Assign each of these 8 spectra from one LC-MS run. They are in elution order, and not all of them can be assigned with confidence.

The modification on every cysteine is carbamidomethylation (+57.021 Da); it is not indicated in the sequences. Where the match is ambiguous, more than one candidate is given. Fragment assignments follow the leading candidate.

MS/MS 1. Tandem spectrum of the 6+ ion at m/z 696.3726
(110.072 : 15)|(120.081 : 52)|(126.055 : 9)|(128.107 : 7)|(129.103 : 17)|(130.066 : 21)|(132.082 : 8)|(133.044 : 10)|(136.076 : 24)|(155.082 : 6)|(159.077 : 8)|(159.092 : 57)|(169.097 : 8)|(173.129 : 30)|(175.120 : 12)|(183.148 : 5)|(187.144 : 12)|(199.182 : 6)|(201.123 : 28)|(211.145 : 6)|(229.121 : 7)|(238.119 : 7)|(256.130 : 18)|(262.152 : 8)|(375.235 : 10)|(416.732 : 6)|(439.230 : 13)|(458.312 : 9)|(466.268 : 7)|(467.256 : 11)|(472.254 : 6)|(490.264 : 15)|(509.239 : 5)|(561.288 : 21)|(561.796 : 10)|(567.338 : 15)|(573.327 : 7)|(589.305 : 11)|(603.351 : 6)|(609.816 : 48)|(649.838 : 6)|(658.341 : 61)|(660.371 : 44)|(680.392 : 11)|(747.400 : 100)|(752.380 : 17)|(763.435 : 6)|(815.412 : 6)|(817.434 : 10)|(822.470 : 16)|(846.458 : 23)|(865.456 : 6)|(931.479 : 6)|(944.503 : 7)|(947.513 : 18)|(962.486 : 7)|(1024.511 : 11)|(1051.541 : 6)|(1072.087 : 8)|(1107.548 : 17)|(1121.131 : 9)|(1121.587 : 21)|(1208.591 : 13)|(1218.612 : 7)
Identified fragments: 175.120 = y1 +R | 458.312 = y4 +GII | 573.327 = y5 +N[Deamidated] | 1024.511 = y9 | 1121.587 = y10 +P | 561.288 = y10++ | 1218.612 = y11 +P | 609.816 = y11++ | 658.341 = y12++ +P | 439.230 = y12+++ | 472.254 = y13+++ +V | 211.145 = b2 +LP | 822.470 = b8 | 747.400 = b22+++ | 649.838 = y12-NH3++ | 183.148 = a2 | 155.082 = internal PG | 159.077 = internal SA | 169.097 = internal AP | 173.129 = internal VT-CO | 201.123 = internal VT | 229.121 = internal EV | 238.119 = internal PSA-H2O | 256.130 = internal PSA | 509.239 = internal PPAEN | 110.072 = imm. H | 120.081 = imm. F | 159.092 = imm. W
Rank 1: LPEKVPSAPPQEVTLKPGNGTVFVSWVPPPAENHN[Deamidated]GIIR 85%
Monoisotopic mass: 4172.2059 Da | Precursor mass error: -3.3 ppm | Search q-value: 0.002 | Source protein: Roundabout homolog 4 (ROBO4, Q8WZ75)

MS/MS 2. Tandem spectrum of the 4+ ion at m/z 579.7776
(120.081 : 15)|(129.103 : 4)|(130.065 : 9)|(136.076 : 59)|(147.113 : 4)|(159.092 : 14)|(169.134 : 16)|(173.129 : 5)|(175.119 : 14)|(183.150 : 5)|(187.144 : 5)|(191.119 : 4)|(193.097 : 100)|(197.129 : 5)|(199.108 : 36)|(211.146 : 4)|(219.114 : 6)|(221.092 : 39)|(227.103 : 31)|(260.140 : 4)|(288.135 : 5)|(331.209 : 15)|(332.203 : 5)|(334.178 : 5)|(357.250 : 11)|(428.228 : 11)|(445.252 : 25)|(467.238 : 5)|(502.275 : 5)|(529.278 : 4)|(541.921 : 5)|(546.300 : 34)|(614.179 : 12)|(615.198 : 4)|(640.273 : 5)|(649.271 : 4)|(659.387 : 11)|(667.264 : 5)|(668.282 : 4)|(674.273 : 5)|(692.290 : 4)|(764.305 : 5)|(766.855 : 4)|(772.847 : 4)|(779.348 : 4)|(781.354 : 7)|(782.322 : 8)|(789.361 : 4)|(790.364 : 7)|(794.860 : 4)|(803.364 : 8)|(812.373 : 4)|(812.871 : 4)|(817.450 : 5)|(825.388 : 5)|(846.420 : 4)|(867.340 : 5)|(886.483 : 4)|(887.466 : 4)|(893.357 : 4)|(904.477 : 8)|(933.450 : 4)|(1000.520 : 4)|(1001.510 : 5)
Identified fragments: no ion series assigned
Rank 1: not identified

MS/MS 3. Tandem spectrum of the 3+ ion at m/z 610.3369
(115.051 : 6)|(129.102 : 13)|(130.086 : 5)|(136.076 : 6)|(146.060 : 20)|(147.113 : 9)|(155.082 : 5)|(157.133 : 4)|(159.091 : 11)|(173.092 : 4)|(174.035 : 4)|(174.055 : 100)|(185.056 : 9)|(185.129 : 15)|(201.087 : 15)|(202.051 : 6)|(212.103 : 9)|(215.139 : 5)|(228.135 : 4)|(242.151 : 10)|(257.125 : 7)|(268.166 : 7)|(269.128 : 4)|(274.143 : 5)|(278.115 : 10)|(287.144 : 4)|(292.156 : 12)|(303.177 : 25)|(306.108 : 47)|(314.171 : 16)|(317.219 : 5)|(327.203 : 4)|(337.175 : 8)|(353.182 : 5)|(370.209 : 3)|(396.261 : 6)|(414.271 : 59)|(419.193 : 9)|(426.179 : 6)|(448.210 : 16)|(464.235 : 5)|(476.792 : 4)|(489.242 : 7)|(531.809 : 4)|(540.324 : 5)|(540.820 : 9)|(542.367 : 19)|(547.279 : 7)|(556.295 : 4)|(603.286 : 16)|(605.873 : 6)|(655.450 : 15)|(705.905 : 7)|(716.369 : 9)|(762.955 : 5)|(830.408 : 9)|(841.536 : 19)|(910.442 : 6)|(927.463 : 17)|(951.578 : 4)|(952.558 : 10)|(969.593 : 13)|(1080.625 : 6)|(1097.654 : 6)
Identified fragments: 147.113 = y1 +K | 317.219 = y3 +GL | 414.271 = y4 +P | 542.367 = y5 +K | 655.450 = y6 +L | 841.536 = y7 +W | 969.593 = y8 +Q | 1097.654 = y9 +Q | 605.873 = y10++ +L | 705.905 = y12++ +AE | 306.108 = b2 +SW[Dioxidation] | 419.193 = b3 +L | 129.102 = y1-H2O | 130.086 = y1-NH3 | 396.261 = y4-H2O | 952.558 = y8-NH3 | 476.792 = y8-NH3++ | 1080.625 = y9-NH3 | 540.820 = y9-NH3++ | 278.115 = a2 | 268.166 = internal PGL | 314.171 = internal LAE | 370.209 = internal LQQ | 159.091 = imm. W
Rank 1: SW[Dioxidation]LAELQQWLKPGLK 90%
Monoisotopic mass: 1827.9883 Da | Precursor mass error: +0.3 ppm | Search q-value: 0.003 | Source protein: Monocyte differentiation antigen CD14 (CD14, P08571)

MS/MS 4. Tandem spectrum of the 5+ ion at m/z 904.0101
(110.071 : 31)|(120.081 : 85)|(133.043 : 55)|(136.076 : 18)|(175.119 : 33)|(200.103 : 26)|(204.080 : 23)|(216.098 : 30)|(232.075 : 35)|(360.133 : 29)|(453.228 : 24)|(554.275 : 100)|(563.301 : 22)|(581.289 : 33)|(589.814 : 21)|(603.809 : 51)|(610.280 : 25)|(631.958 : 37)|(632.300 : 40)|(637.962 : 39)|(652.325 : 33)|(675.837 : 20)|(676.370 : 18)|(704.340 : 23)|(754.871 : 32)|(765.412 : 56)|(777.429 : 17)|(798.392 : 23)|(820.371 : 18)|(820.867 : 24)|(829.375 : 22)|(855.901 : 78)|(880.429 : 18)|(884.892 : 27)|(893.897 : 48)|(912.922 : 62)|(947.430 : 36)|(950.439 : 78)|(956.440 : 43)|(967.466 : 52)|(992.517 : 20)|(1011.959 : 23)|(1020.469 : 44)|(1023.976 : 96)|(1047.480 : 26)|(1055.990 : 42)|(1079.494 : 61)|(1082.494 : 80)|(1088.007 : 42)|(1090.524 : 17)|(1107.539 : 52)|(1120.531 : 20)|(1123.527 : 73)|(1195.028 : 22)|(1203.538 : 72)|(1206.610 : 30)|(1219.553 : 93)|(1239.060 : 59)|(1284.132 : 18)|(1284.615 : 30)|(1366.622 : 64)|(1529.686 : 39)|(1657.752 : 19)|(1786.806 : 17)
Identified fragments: 175.119 = y1 +R | 453.228 = y3 +FM | 581.289 = y4 +Q | 652.325 = y5 +A | 765.412 = y6 +L | 880.429 = y7 +D | 967.466 = y8 +S | 1082.494 = y9 +D | 1219.553 = y10 +H | 610.280 = y10++ | 1366.622 = y11 +F | 1529.686 = y12 +Y | 1657.752 = y13 +Q | 829.375 = y13++ | 1786.806 = y14 +E | 893.897 = y14++ | 950.439 = y15++ +L | 1023.976 = y16++ +F | 1088.007 = y17++ +Q | 1123.527 = y18++ +A | 1203.538 = y19++ +C | 1239.060 = y20++ +A | 563.301 = b4 | 676.370 = b5 +L | 777.429 = b6 +T | 992.517 = b8 +SQ | 1107.539 = b9 +D | 554.275 = b9++ | 1206.610 = b10 +V | 603.809 = b10++ | 675.837 = b12++ +GS | 704.340 = b13++ +G | 754.871 = b14++ +T | 798.392 = b15++ +S | 855.901 = b16++ +N[Deamidated] | 912.922 = b17++ +N | 956.440 = b18++ +S | 637.962 = b18+++ | 1020.469 = b19++ +Q | 1055.990 = b20++ +A | 820.371 = y13-H2O++ | 820.867 = y13-NH3++ | 884.892 = y14-H2O++ | 1079.494 = y17-NH3++ | 1195.028 = y19-NH3++ | 1090.524 = b9-NH3 | 947.430 = b18-H2O++ | 1011.959 = b19-NH3++ | 1047.480 = b20-NH3++ | 200.103 = internal QA | 204.080 = internal AC-CO | 216.098 = internal SQ | 232.075 = internal AC | 360.133 = internal QAC | 110.071 = imm. H | 120.081 = imm. F | 133.043 = imm. C(cam) | 136.076 = imm. Y
Rank 1: KRYN[Deamidated]LTSQDVGSGTSN[Deamidated]NSQACAQFLEQYFHDSDLAQFMR 90% or KRYN[Deamidated]LTSQDVGSGTSNN[Deamidated]SQACAQFLEQYFHDSDLAQFMR 5%
Monoisotopic mass: 4515.0132 Da | Precursor mass error: +0.2 ppm | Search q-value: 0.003 | Source protein: Tripeptidyl-peptidase 1 (TPP1, O14773)

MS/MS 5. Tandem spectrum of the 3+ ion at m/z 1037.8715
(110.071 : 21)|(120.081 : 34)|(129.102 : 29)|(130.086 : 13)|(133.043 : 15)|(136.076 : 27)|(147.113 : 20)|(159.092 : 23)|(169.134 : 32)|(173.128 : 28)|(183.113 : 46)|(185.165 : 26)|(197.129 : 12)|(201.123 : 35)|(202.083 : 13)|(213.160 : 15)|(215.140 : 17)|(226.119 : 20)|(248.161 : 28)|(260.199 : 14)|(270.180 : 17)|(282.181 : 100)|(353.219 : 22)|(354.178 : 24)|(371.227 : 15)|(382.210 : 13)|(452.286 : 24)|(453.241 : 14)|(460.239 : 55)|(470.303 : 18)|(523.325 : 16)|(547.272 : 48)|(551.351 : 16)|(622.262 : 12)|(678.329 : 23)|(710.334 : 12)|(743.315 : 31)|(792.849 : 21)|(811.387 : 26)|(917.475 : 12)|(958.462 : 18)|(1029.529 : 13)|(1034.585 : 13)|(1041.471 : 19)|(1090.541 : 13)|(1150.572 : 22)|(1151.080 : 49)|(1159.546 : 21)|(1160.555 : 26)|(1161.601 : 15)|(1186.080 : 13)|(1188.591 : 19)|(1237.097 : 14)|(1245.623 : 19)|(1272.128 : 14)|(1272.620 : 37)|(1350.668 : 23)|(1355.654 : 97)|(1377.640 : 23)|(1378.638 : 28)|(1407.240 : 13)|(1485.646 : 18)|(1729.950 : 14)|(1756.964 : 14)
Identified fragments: no ion series assigned
Rank 1: unassigned

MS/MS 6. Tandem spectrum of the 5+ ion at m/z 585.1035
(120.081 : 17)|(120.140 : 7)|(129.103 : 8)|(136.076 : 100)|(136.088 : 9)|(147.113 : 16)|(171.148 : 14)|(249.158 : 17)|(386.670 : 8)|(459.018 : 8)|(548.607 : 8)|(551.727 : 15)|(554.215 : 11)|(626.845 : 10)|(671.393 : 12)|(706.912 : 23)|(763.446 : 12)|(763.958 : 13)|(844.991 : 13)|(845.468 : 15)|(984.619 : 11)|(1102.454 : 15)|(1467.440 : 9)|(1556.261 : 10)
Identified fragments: 147.113 = y1 +K | 984.619 = y8 | 671.393 = y11++ +DEI | 706.912 = y12++ +A | 763.446 = y13++ +L | 844.991 = y14++ +Y | 554.215 = b5 | 129.103 = y1-H2O | 1102.454 = b10-H2O | 551.727 = b10-H2O++ | 136.076 = imm. Y
Rank 1: N[Deamidated]ETHATYSNTLYLADEIIIRDLNIK 75% or NETHATYSN[Deamidated]TLYLADEIIIRDLNIK 10%
Source protein: Uromodulin (UMOD, P07911)

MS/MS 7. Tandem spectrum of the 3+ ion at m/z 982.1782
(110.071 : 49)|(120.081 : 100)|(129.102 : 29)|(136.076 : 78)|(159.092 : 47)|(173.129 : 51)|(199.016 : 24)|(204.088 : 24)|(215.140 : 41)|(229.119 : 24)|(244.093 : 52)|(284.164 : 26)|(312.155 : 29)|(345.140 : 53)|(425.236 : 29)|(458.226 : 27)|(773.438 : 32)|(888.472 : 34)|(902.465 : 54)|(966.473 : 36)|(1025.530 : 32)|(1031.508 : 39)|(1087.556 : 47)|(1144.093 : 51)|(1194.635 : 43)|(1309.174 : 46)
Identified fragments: 773.438 = y6 | 888.472 = y7 +D | 1025.530 = y8 +H | 966.473 = y16++ | 1087.556 = y18++ +IE | 1144.093 = y19++ +L | 1194.635 = y20++ +T | 129.102 = y1-H2O | 312.155 = b3-H2O | 173.129 = a2 | 229.119 = internal DI | 244.093 = internal Q[Deamidated]N | 345.140 = internal TQ[Deamidated]N | 110.071 = imm. H | 120.081 = imm. F
Rank 1: VTQ[Deamidated]NLTLIEESLTSEFIHDIDRELK 45% or VTQN[Deamidated]LTLIEESLTSEFIHDIDRELK 40% or VTQNLTLIEESLTSEFIHDIDRELK selected as M+1 5%

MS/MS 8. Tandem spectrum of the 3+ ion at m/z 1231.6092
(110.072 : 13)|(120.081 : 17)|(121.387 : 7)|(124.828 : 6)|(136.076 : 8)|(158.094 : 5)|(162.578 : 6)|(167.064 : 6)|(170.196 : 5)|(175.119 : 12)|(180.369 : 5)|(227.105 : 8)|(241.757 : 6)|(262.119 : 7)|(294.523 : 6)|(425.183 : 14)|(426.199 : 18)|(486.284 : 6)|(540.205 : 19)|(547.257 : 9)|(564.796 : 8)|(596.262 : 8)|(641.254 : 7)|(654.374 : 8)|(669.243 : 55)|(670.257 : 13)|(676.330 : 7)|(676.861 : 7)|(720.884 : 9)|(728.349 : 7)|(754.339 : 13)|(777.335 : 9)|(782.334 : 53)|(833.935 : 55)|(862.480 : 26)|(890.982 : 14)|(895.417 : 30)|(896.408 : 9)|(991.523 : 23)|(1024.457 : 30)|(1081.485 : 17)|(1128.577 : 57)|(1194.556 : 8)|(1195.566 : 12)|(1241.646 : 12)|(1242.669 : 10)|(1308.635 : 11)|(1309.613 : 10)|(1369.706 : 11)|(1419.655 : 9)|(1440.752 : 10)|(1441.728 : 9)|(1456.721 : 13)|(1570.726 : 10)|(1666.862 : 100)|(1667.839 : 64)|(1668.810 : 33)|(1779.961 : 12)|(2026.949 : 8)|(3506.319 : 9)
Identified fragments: 175.119 = y1 +R | 862.480 = y7 | 991.523 = y8 +E | 1128.577 = y9 +H | 564.796 = y9++ | 1241.646 = y10 +I | 1369.706 = y11 +Q | 1440.752 = y12 +A | 720.884 = y12++ | 1666.862 = y14 +PE | 833.935 = y14++ | 1779.961 = y15 +I | 425.183 = b4 | 540.205 = b5 +D | 669.243 = b6 +E | 782.334 = b7 +I | 895.417 = b8 +L | 1024.457 = b9 +E | 1081.485 = b10 +G | 1194.556 = b11 +L | 1309.613 = b12 +N[Deamidated] | 1570.726 = b14 +FN | 2026.949 = b18 | 158.094 = y1-NH3 | 676.861 = y11-NH3++ | 777.335 = b14-NH3++ | 641.254 = a6 | 754.339 = a7 | 227.105 = internal PE | 262.119 = internal FN | 426.199 = internal PEAQ | 110.072 = imm. H | 120.081 = imm. F
Rank 1: ADTHDEILEGLN[Deamidated]FNLTEIPEAQIHEGFQELLR 45% or ADTHDEILEGLNFN[Deamidated]LTEIPEAQIHEGFQELLR 45%
Source protein: Alpha-1-antitrypsin (SERPINA1, P01009)

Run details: Organism: Homo sapiens. Experimental condition: material: urine; method: Orbitrap Exploris 480, FAIMS 3 compensation voltages, 180 min gradient. enzyme=trypsin. Fragmentation was done with HCD.